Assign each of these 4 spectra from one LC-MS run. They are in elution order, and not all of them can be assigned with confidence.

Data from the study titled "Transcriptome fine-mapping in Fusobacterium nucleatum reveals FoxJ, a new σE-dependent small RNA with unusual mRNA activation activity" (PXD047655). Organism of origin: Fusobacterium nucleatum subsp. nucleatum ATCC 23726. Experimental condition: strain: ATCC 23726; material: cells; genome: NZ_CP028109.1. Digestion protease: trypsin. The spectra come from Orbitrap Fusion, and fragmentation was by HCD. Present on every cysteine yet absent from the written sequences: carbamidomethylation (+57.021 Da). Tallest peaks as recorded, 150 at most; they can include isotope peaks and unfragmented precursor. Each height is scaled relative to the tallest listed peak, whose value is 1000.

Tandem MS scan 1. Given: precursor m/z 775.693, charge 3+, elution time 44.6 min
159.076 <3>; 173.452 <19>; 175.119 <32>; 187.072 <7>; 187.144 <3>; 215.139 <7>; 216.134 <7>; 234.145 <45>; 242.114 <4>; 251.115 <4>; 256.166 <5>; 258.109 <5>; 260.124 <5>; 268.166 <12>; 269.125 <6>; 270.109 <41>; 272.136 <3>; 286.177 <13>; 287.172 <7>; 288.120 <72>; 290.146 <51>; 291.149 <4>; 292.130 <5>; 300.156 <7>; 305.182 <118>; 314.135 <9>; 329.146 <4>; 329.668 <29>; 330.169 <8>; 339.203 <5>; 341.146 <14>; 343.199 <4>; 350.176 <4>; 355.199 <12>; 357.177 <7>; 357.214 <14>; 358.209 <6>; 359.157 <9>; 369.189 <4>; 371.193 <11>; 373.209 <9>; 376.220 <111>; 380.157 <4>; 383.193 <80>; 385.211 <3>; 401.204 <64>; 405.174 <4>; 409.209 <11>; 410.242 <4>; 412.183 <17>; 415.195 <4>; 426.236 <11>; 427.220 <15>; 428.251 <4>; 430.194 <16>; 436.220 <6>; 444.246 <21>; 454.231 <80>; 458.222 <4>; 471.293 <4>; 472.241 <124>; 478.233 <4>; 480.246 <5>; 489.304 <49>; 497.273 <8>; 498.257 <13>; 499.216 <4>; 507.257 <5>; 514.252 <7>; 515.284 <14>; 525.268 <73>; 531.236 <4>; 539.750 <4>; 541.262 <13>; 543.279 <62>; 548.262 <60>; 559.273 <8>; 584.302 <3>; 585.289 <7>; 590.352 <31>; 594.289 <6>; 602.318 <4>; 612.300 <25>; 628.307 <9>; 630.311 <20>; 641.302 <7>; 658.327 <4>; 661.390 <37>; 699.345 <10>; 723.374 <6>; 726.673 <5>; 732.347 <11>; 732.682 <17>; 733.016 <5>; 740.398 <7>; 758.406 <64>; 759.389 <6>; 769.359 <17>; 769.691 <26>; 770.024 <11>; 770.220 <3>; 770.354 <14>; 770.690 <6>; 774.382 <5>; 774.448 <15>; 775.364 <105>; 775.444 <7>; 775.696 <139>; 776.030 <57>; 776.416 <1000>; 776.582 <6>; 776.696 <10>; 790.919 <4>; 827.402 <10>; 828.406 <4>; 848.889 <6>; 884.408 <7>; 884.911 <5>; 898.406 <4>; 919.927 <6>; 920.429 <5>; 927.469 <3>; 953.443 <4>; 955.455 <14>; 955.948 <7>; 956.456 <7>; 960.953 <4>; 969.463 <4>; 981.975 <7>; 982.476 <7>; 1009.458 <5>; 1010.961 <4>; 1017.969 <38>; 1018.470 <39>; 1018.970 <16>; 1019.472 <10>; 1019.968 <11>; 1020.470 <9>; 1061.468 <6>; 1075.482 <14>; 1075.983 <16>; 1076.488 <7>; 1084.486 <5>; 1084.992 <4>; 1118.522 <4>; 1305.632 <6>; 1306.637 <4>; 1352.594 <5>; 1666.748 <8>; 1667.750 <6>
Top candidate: EREAAAAQQYQYQEPRDDR via the M+1 peak (99%)
Chemical formula: C96H146N32O36; Bond coverage: 16 of 18; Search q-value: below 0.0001; Protein match: Uncharacterized protein (HMPREF0397_0082, D5RA47); Residues: 52-70; Species: Fusobacterium nucleatum
Assigned peaks: 175.119 [y1] | 269.125 [b2-NH3] | 272.136 [y2-H2O] | 290.146 [y2] | 291.149 [y2 iso1] | 329.668 [y5 2+] | 330.169 [y5 2+ iso1] | 350.176 [b7 2+] | 405.174 [y3] | 415.195 [b3] | 458.222 [y7 2+] | 478.233 [b9 2+] | 531.236 [y8-NH3 2+] | 539.750 [y8 2+] | 628.307 [b6] | 641.302 [y5-NH3] | 658.327 [y5] | 699.345 [b7] | 732.347 [y18 3+] | 732.682 [y18 3+ iso1] | 733.016 [y18 3+ iso2] | 769.359 [b13 2+] | 775.364 [prec 3+] | 775.696 [prec 3+ iso1] | 776.030 [prec 3+ iso2] | 827.402 [b8] | 828.406 [b8 iso1] | 848.889 [y13 2+] | 884.408 [y14 2+] | 884.911 [y14 2+ iso1] | 898.406 [y7-NH3] | 919.927 [y15 2+] | 920.429 [y15 2+ iso1] | 927.469 [a9] | 955.455 [b9] | 956.456 [b9 iso1] | 1009.458 [b17-NH3 2+] | 1010.961 [y17-H2O 2+] | 1017.969 [b17 2+] | 1018.470 [b17 2+ iso1] | 1018.970 [b17 2+ iso2] | 1019.472 [b17 2+ iso3] | 1061.468 [y8-NH3] | 1075.482 [b18 2+] | 1075.983 [b18 2+ iso1] | 1076.488 [b18 2+ iso2] | 1118.522 [b10] | 1352.594 [y10-NH3] | 1666.748 [b14] | 1667.750 [b14 iso1]

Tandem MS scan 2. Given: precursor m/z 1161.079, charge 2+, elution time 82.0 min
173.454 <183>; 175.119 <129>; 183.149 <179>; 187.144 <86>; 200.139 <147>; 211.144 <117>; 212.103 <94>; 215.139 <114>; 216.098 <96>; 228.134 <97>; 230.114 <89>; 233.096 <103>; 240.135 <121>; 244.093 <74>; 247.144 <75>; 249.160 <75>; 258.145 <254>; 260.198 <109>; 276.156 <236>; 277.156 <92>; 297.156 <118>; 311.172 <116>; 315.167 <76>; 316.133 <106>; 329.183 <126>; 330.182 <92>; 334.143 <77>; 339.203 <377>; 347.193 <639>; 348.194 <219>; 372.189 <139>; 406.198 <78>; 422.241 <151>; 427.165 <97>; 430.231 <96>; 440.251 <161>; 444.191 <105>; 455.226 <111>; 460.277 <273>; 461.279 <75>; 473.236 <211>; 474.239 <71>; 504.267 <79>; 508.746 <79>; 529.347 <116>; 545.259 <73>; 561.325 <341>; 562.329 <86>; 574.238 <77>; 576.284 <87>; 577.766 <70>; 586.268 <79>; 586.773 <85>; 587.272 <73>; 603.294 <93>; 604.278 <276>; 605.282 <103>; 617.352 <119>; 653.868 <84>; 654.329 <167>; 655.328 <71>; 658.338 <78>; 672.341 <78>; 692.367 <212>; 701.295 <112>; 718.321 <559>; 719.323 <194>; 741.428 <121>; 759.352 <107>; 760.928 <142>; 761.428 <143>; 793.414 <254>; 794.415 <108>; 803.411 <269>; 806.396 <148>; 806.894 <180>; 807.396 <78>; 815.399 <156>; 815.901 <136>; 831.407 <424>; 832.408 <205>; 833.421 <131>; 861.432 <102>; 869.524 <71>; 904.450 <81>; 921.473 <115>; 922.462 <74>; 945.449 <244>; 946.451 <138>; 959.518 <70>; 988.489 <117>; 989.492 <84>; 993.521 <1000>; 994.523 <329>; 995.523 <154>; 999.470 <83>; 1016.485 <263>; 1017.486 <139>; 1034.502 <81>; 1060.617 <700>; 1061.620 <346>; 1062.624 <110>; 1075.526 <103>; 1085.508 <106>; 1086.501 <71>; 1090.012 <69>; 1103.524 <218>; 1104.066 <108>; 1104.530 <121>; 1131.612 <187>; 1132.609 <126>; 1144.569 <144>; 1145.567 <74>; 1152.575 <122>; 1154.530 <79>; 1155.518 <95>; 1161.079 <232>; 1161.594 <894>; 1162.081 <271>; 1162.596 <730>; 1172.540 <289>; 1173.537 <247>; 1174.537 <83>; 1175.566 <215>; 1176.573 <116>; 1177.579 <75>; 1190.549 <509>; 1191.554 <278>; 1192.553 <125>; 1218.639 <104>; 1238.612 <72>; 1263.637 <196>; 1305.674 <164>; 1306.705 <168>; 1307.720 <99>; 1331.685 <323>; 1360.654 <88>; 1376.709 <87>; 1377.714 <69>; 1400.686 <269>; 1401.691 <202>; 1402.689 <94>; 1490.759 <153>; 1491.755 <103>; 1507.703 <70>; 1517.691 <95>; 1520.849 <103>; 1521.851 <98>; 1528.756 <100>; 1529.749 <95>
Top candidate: not identified

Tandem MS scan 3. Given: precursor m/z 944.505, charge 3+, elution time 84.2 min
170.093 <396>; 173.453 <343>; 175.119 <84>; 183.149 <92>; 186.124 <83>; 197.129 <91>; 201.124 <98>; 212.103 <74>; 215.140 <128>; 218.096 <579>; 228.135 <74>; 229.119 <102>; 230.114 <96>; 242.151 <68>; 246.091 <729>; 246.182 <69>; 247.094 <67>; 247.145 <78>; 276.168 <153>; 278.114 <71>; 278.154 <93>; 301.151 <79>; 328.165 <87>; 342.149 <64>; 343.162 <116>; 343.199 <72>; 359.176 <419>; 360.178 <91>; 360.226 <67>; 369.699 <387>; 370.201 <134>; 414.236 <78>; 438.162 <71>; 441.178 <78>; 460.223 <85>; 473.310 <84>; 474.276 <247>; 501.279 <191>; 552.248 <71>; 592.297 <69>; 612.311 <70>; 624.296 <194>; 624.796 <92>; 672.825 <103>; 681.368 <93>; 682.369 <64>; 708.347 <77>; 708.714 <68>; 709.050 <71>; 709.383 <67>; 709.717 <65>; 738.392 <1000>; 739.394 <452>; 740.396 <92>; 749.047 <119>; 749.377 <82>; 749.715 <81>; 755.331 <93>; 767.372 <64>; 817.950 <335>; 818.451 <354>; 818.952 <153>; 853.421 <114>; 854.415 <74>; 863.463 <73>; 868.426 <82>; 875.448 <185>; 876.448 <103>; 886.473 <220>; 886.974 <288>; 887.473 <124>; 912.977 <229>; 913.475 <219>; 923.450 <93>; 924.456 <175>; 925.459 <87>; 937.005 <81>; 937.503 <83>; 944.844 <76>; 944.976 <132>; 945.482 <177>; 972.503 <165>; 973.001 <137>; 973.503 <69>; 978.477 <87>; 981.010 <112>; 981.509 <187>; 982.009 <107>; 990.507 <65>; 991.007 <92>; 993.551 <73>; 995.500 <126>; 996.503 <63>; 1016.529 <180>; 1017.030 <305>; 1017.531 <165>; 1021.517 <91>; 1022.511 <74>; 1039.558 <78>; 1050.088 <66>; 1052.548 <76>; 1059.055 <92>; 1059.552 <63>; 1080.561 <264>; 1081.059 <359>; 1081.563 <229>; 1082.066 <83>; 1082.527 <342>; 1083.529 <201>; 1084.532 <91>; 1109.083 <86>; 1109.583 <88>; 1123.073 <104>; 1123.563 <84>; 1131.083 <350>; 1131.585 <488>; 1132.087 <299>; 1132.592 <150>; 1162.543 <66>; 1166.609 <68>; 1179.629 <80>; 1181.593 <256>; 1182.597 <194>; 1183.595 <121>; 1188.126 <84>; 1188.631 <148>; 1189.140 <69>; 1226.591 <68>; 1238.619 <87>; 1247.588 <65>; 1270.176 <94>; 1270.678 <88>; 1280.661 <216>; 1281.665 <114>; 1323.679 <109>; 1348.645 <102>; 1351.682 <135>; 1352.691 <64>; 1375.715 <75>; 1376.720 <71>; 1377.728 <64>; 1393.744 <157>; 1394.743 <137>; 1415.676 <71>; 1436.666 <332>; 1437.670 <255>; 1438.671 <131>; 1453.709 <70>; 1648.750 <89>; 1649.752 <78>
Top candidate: KYYNYLIGHNSRLDELHAGILNVK via the M+1 peak (90%)
Chemical formula: C129H200N36O36; Bond coverage: 10 of 23; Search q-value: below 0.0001; Protein match: DegT/DnrJ/EryC1/StrS aminotransferase family protein (degT, D5RFH1); Residues: 256-279; Species: Fusobacterium nucleatum
Assigned peaks: 246.182 [y2] | 343.199 [y3-NH3] | 360.226 [y3] | 473.310 [y4] | 552.248 [b4-NH3] | 937.005 [y17 2+] | 937.503 [y17 2+ iso1] | 981.509 [b16-H2O 2+] | 982.009 [b16-H2O 2+ iso1] | 990.507 [b16 2+] | 991.007 [b16 2+ iso1] | 993.551 [y18 2+] | 1050.088 [y19 2+] | 1123.073 [b19 2+] | 1179.629 [y21-H2O 2+] | 1188.631 [y21 2+] | 1189.140 [y21 2+ iso1] | 1270.176 [y22 2+] | 1270.678 [y22 2+ iso1]

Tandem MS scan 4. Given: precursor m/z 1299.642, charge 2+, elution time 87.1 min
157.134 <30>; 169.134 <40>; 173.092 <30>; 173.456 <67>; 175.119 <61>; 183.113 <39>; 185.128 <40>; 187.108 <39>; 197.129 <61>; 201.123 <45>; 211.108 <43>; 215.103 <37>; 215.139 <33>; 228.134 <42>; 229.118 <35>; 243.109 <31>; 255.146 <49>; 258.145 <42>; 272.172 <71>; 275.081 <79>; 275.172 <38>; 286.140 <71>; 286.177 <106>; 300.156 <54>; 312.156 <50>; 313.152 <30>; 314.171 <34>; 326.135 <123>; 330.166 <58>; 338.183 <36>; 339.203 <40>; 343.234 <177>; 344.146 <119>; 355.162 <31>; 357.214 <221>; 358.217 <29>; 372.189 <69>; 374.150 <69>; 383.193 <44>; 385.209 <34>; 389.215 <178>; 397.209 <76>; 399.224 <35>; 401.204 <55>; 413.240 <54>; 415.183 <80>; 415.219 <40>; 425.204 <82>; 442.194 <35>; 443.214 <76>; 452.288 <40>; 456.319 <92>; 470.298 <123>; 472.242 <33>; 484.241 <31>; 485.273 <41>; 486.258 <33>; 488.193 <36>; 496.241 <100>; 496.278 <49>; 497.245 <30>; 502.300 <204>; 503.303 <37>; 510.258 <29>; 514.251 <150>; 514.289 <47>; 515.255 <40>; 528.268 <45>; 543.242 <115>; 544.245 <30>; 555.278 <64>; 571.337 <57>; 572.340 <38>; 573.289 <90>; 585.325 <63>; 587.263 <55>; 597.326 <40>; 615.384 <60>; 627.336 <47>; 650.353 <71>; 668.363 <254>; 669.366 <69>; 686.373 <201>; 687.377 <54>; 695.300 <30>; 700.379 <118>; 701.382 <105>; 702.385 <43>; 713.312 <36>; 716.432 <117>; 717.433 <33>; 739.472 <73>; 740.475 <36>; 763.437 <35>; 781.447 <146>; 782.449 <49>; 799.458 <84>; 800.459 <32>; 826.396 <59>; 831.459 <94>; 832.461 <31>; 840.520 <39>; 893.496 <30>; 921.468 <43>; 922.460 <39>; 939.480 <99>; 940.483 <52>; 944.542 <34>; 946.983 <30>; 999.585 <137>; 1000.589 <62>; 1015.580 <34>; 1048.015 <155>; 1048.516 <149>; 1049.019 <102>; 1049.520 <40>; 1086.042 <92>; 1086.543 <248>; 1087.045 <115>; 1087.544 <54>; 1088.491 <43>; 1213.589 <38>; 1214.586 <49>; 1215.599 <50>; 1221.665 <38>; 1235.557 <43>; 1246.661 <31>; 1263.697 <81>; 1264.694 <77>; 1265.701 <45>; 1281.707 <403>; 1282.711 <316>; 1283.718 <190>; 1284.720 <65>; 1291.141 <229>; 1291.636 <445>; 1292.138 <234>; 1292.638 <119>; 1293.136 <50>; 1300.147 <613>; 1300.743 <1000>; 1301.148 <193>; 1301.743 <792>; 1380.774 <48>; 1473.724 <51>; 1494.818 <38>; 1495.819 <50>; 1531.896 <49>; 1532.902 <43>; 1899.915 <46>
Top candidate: Q(+0.98)LADVCGGVVGATRPATEDEWIPR (70%); or none of these (30%)
Assigned peaks: 175.119 [y1] | 215.139 [a2] | 255.146 [y2-NH3] | 272.172 [y2] | 286.177 [a3] | 314.171 [b3] | 510.258 [b5-H2O] | 528.268 [b5] | 571.337 [y4] | 572.340 [y4 iso1] | 700.379 [y5] | 701.382 [y5 iso1] | 702.385 [y5 iso2] | 946.983 [y18-H2O 2+] | 1213.589 [y10] | 1214.586 [y10 iso1] | 1215.599 [y10 iso2]